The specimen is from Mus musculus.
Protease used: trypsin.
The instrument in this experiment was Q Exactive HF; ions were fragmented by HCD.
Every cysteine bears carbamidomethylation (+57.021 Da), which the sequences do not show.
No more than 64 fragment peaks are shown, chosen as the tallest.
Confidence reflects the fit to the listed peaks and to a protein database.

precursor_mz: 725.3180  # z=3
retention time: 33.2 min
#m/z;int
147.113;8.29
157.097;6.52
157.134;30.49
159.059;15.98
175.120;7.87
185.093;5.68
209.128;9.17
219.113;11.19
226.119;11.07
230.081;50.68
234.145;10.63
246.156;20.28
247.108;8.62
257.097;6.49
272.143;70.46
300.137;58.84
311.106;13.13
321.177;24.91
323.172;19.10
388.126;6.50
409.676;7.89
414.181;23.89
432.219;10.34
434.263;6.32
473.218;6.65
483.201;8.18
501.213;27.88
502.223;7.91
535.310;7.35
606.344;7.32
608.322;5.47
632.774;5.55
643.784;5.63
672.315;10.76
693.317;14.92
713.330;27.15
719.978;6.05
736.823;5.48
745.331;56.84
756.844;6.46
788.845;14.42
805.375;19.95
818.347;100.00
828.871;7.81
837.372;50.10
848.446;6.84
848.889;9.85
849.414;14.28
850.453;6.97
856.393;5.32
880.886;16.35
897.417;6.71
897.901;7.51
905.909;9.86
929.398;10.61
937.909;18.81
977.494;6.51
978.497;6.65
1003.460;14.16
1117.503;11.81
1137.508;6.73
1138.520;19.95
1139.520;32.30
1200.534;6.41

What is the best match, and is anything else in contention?
(+26.02)-LCNSPSPQM(+15.99)NGKPCEGEAR
ID confidence: fairly confident

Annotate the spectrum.
157.097 [int. SP-CO], 175.120 [y1], 185.093 [int. SP], 226.119 [int. PQ], 246.156 [y2], 272.143 [a2], 300.137 [b2], 409.676 [y7++], 414.181 [b3], 432.219 [y4], 473.218 [a4], 483.201 [b4-H2O], 501.213 [b4], 632.774 [y11++], 672.315 [int. PQM(+15.99)NGK], 713.330 [y13-CH4SO++], 736.823 [y13-NH3++], 745.331 [y13++], 756.844 [y14-CH4SO++], 788.845 [y14++], 805.375 [y15-CH4SO++], 818.347 [y7], 837.372 [y15++], 848.889 [y16-CH4SO++], 880.886 [y16++], 905.909 [y17-CH4SO++], 937.909 [y17++], 1003.460 [y9], 1117.503 [y10], 1200.534 [y11-CH4SO]

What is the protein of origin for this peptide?
Thrombospondin-1 (Thbs1, P35441), residues 461 to 479.